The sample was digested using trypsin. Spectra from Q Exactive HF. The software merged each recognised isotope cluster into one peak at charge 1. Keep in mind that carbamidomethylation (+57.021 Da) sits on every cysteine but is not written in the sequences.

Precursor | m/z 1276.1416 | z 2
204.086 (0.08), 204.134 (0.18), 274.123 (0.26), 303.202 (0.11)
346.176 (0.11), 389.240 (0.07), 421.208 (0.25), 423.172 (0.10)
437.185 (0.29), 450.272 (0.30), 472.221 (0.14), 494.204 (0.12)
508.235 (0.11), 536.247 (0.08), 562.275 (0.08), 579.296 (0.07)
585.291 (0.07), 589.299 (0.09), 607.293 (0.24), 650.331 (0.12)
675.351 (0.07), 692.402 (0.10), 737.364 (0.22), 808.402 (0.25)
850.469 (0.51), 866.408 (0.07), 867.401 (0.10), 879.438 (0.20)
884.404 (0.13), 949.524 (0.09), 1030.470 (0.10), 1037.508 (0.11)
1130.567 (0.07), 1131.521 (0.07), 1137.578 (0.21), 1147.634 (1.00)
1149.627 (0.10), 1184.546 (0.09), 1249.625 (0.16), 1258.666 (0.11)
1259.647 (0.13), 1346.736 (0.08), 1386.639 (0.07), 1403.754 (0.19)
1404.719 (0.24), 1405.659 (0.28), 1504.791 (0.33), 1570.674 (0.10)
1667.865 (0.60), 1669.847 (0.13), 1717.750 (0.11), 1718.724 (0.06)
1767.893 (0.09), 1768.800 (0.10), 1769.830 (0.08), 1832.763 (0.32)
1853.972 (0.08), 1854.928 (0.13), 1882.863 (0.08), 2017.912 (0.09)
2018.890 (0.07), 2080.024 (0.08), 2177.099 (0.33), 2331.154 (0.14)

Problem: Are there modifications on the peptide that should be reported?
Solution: Nope.

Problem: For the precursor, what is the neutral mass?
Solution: 2550.269 Da, obtained as 2 × (m/z − 1.00728).

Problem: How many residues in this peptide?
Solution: Number of residues: 25.

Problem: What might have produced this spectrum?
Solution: YGGPPPESVYTGAQPTVGTEIFVGK (prob. 99%)

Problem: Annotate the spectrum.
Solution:
1147.634 → y11
1667.865 → y16
850.469 → y8
2177.099 → y21
1504.791 → y15
450.272 → y4
421.208 → int. PPPE
1137.578 → y22^2
1403.754 → y14
204.134 → y2
2331.154 → y23
472.221 → b5
884.404 → b9
1258.666 → y12-NH3
303.202 → y3
692.402 → y6
949.524 → y9
2080.024 → y20
1853.972 → y18
1346.736 → y13
866.408 → b9-H2O
585.291 → int. PTVGTE
1386.639 → b14-H2O

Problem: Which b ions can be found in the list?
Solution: b5 and b9.

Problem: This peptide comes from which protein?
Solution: Heterogeneous nuclear ribonucleoprotein Q (syncrip, Q6NUZ3), residues 144 to 168.